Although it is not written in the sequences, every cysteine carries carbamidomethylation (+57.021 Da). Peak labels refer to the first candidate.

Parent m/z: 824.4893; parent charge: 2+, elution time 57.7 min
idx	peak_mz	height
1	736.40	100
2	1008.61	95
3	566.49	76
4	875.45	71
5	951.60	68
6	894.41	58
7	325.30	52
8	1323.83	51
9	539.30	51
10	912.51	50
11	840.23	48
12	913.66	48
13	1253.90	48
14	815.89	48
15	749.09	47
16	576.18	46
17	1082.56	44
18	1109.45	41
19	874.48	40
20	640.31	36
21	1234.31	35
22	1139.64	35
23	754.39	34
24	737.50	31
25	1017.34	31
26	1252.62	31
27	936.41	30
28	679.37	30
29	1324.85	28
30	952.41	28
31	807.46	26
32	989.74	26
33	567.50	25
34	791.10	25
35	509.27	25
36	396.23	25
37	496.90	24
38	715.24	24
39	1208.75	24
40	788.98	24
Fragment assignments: {"325.30": "y3", "396.23": "y4", "509.27": "y5", "566.49": "y6", "736.40": "y8", "894.41": "y10", "951.60": "y11", "1008.61": "y12", "1109.45": "y13", "1208.75": "y14", "539.30": "b6", "640.31": "b7", "754.39": "b9", "912.51": "b11", "1082.56": "b13", "1139.64": "b14", "1252.62": "b15", "1323.83": "b16", "807.46": "b10-H2O", "679.37": "y7 or b8-H2O", "815.89": "parent-H2O^2", "567.50": "y6 M+1", "737.50": "y8 M+1", "952.41": "y11 M+1", "1324.85": "b16 M+1"}
Best candidate: GLVAVVTGGASGLGLATAK[Label:13C(6)]
How sure: 0.99
Calculated monoisotopic mass: 1646.9662 Da
Mass error: -1.3 ppm
Cleavages seen: 10 of 18
Taxon: Mus musculus
Observed mass: 1646.964 Da
Residues the ladder does not order: G1-V5, A10-S11, G12-L13, T17-K19

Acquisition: Organism of origin: Mus musculus. Male mice were fed a heavy-lysine SILAC diet for 3-week pulses at different ages (weaning to 7 weeks, with or without a 3-week light chase; 12–15 weeks; 42–45 weeks). The study measured new protein incorporation into cartilage, bone, skin and plasma to follow proteome turnover during skeletal growth and ageing. Sample details: treatment: pulsed SILAC heavy lysine diet. The sample was digested using trypsin. Fragmentation mode: CID. Low-resolution MS/MS; allow 0.5 m/z on fragment masses.